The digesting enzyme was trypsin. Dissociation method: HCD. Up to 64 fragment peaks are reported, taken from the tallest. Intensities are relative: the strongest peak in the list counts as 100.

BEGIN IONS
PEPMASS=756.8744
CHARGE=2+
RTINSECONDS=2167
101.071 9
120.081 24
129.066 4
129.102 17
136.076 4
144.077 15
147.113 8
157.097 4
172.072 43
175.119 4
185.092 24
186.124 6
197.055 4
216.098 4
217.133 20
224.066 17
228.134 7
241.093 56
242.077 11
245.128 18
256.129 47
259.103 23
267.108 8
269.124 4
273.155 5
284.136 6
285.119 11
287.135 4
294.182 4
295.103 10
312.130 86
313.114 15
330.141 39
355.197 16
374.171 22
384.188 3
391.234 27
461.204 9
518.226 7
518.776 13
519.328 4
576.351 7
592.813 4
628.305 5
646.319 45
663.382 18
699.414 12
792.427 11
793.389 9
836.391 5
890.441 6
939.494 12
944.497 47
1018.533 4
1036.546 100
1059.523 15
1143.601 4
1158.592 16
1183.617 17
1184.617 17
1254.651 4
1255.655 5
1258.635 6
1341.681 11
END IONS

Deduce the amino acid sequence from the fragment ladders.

The precursor at m/z 756.8744 with charge 2+ has a neutral mass of 1511.734 Da.

y ions: C-terminus first, starting mass water plus a proton (19.018):
y1 147.113: +128.095 = K
y2 294.182: +147.069 = F
y3 391.234: +97.052 = P
y4 519.328: +128.094 = K
y5 576.351: +57.023 = G
y6 663.382: +87.031 = S
y7 792.427: +129.045 = E
y8 939.494: +147.067 = F
y9 1036.546: +97.052 = P
y10 1183.617: +147.071 = F
y11 1254.651: +71.034 = A
y12 1341.681: +87.030 = S
From: last y ion; to: whole peptide (MH+); difference: 171.06 = a gap consistent with G + N

b ions, from the N-terminus, starting at a proton (1.007):
b? 172.072: +171.065 = a gap consistent with G + N
b? 259.103: +87.031 = S
b? 330.141: +71.038 = A

That gives [gap 171.065]SAFPFESGKPFK; these steps do not settle the rest.

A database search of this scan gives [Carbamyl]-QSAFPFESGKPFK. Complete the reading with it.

The gap of 171.065 is [Carbamyl]-Q, calculated 171.064.
Its calculated mass is 1511.741 Da, and the precursor gives 1511.734.

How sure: fairly confident
Peak identities:
147.113 → y1
294.182 → y2
391.234 → y3
519.328 → y4
576.351 → y5
663.382 → y6
792.427 → y7
939.494 → y8
1036.546 → y9
518.776 → y9++
1183.617 → y10
1254.651 → y11
1341.681 → y12
172.072 → b1
259.103 → b2
330.141 → b3
129.102 → y1-H2O
1018.533 → y9-H2O
241.093 → b2-H2O
242.077 → b2-NH3
312.130 → b3-H2O
313.114 → b3-NH3
144.077 → a1
186.124 → internal GK
217.133 → internal FP-CO
245.128 → internal FP
273.155 → internal SGK
374.171 → internal PFE
461.204 → internal PFES
518.226 → internal PFESG
646.319 → internal PFESGK
101.071 → imm. Q
120.081 → imm. F
1184.617 → y10 iso1
1255.655 → y11 iso1